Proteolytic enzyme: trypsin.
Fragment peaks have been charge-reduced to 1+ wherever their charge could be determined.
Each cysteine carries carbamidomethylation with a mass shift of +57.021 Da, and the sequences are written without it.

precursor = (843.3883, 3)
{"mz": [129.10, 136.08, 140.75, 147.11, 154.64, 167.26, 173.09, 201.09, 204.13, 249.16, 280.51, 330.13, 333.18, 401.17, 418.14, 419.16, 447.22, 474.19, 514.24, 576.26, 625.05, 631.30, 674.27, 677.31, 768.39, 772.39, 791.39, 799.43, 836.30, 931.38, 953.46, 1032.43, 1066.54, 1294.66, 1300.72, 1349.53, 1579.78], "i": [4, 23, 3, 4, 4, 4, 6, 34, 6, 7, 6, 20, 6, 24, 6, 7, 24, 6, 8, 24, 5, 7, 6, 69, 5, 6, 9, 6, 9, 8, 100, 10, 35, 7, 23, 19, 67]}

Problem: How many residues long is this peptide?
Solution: Number of residues: 22.

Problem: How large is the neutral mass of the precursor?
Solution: 2527.143 Da, from (m/z − 1.00728) × 3.

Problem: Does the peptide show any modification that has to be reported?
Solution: The answer is no.

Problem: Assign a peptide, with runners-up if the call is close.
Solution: AEEAICEQTMADLLYLTENEGK (confidence 0.99)

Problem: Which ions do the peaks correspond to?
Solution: y1 (147.11), y2 (204.13), y3 (333.18), y4 (447.22), y5 (576.26), y6 (677.31), y8 (953.46), y9 (1066.54), y11 (1294.66), b2 (201.09), b3 (330.13), b4 (401.17), b6 (674.27), b8 (931.38), b9 (1032.43), b12 (1349.53), y1-H2O (129.10), y7-H2O (772.39), y14-H2O (1579.78), a2 (173.09), internal-CEQ (418.14), internal-TMAD (419.16), immonium Y (136.08)

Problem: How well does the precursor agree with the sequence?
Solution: Error -1.1 ppm vs. calculated m/z 843.3892.